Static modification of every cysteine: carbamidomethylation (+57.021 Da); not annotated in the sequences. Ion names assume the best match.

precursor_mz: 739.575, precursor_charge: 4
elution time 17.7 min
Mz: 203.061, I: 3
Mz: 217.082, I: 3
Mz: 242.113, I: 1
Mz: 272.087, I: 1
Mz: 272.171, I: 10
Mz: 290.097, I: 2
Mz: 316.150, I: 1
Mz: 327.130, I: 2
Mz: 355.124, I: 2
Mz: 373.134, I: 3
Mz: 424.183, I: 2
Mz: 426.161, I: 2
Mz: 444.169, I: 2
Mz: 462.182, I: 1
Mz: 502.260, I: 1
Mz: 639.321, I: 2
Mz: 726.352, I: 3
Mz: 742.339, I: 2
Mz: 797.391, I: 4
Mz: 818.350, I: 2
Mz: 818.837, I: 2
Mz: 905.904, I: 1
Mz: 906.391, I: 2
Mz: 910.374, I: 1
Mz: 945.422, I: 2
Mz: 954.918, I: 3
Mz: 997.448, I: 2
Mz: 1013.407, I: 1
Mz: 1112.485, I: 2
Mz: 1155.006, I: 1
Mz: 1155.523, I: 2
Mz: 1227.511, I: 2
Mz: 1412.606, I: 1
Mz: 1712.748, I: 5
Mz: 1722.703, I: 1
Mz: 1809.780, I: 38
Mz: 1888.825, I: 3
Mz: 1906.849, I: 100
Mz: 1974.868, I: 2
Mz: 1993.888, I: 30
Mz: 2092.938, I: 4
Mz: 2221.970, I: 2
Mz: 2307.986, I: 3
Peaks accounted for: 217.082 -> internal SE | 272.087 -> b3-H2O | 272.171 -> y2 | 290.097 -> b3 | 316.150 -> internal SEV | 327.130 -> internal PGGD | 373.134 -> b4-H2O | 424.183 -> internal PPGGD | 444.169 -> b5-H2O | 462.182 -> b5 | 502.260 -> y4 | 639.321 -> y5 | 726.352 -> y6 | 742.339 -> y14^2 | 797.391 -> y7 | 945.422 -> y19-NH3^2 | 997.448 -> y20^2 | 1112.485 -> y10 | 1155.006 -> y23^2 | 1227.511 -> y11 | 1712.748 -> y17 | 1809.780 -> y18 | 1888.825 -> y19-H2O | 1906.849 -> y19 | 1993.888 -> y20 | 2092.938 -> y21 | 2221.970 -> y22
Top hit: SDSTAGQSEVSPPGGDAGKDDAEASHTEPR 99%
Mods: none
Molecular formula: C117H183N37O53
Monoisotopic mass: 2954.2762 Da
Cleavages seen: 17 of 29
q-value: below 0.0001
Precursor neutral mass: 2954.271 Da
Residues whose order the peaks leave open: S1-S3, T4-A5, G6-Q7, G14-D16, A17-K19, D21-E23, T27-E28, P29-R30

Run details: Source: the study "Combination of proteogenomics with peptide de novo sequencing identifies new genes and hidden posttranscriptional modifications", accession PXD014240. The analysed material came from Sordaria macrospora. Sample details: strain: R19027 (wild type); genotype: wild type; genome: PRJNA391581; material: mycelium; time: 7 days; medium: BMM liquid medium; method: trypsin digestion, pH 8. Enzymatic digestion was performed using trypsin.